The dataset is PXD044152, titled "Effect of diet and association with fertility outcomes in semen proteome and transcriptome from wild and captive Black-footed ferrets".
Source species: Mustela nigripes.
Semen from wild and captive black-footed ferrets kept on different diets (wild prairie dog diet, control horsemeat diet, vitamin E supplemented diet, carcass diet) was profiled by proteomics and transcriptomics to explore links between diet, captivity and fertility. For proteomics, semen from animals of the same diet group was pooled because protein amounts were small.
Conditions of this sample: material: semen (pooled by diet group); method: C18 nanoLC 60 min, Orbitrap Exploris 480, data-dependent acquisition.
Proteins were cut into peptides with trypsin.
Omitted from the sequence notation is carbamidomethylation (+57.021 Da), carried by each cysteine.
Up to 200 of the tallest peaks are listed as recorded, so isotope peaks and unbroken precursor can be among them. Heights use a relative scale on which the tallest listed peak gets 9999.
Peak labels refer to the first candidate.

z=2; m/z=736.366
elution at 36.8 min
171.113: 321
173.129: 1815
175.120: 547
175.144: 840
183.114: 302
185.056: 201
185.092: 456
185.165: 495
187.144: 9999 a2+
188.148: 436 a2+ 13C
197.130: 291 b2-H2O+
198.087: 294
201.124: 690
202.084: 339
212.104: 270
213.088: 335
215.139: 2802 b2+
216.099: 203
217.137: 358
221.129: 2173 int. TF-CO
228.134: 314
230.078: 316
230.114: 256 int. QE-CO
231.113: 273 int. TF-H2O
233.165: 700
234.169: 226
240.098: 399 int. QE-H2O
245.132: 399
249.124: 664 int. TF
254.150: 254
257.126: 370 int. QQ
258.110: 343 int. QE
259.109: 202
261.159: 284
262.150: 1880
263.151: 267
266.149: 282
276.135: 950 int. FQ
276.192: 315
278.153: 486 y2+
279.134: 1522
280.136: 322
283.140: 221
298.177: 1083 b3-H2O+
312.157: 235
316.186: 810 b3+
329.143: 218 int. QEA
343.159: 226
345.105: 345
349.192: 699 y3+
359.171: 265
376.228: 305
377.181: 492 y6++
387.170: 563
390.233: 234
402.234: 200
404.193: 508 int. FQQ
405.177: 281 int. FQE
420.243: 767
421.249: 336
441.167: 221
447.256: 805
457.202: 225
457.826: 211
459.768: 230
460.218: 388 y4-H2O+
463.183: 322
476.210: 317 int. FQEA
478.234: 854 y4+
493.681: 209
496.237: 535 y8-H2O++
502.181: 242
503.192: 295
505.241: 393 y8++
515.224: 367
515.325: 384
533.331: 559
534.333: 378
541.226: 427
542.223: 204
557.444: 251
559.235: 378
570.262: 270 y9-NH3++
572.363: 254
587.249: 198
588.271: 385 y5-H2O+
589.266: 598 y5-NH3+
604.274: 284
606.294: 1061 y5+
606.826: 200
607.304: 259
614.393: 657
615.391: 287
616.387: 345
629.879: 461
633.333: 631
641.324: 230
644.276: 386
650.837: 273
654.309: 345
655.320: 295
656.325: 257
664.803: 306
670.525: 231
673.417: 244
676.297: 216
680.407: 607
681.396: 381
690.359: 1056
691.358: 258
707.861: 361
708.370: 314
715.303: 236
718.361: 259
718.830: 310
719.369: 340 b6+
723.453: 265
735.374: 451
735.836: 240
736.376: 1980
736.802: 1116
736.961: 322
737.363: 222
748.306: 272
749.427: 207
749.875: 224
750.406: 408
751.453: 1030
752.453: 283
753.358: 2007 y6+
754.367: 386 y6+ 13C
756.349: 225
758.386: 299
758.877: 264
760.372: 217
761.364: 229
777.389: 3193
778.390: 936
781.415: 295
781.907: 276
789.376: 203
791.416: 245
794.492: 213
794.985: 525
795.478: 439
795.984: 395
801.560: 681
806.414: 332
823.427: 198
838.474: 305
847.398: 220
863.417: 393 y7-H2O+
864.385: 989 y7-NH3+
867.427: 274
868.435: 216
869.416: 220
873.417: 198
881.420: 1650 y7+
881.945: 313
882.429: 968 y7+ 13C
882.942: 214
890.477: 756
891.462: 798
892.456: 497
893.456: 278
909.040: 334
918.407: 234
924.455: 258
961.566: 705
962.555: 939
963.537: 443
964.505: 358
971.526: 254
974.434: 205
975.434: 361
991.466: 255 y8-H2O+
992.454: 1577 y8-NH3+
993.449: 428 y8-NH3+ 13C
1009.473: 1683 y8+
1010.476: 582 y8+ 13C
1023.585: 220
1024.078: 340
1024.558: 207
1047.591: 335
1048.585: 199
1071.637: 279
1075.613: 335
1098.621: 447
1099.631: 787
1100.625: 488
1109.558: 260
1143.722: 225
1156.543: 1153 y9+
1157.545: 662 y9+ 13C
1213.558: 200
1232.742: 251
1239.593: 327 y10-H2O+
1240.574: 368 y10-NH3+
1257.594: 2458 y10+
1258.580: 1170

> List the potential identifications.
TITFQQFQEAMK, 0.99

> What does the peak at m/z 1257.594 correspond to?
Peak m/z 1257.594 -> y10+: the last 10 residues (TFQQFQEAMK), charge 1+.

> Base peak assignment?
m/z 187.144 is assigned as a2+, that is, the first 2 residues (TI), charge 1+, minus CO.

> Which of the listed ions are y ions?
y2, y3, y4, y5, y6, y7, y8, y9 and y10.

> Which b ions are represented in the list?
b2, b3 and b6.